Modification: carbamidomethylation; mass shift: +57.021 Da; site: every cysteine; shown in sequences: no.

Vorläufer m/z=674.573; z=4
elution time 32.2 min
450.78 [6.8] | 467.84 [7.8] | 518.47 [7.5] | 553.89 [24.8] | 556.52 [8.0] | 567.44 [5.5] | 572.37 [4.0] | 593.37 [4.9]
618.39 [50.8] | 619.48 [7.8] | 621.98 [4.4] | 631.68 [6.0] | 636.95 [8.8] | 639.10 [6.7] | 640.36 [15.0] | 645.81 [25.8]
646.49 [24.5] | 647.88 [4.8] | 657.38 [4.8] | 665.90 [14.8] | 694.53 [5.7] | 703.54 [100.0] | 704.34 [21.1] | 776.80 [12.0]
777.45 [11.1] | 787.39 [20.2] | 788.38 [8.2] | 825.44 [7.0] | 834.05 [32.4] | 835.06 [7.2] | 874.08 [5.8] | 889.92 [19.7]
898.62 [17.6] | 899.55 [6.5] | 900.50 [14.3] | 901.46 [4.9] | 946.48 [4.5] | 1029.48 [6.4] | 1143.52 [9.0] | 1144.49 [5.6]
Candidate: TPVGEGVFIENFGLEGDAHGGNWHR (probable)
Elemental formula: C120H171N35O37; Monoisotopic mass: 2694.2575 Da; Explained intensity: 65%; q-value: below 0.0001; Measured neutral mass: 2694.263 Da; Residues the ladder does not order: T1-V7, G13-L14, G16-D17, A18-R25
What each peak is: 467.84: y8²⁺, 553.89: y10²⁺, 618.39: y11²⁺, 636.95: b12-H2O²⁺ or y17³⁺, 640.36: b7, 645.81: b12²⁺, 703.54: y13²⁺, 776.80: y14²⁺, 787.39: b8, 788.38: b8+i, 834.05: y15²⁺, 898.62: y16²⁺, 900.50: b9, 901.46: b9+i, 1029.48: b10, 1143.52: b11, 1144.49: b11+i

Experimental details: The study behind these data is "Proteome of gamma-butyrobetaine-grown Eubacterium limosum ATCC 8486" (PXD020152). The sample under study is from Eubacterium limosum. Conditions of this sample: strain: ATCC 8486; genome: CP019962.1; material: cells; treatment: gamma-butyrobetaine as growth substrate; dose: 50 mM; medium: defined anaerobic low salt medium. Digestion enzyme: trypsin. Note that the instrument was Orbitrap Fusion. MS2 resolution: low (0.5 m/z tolerance).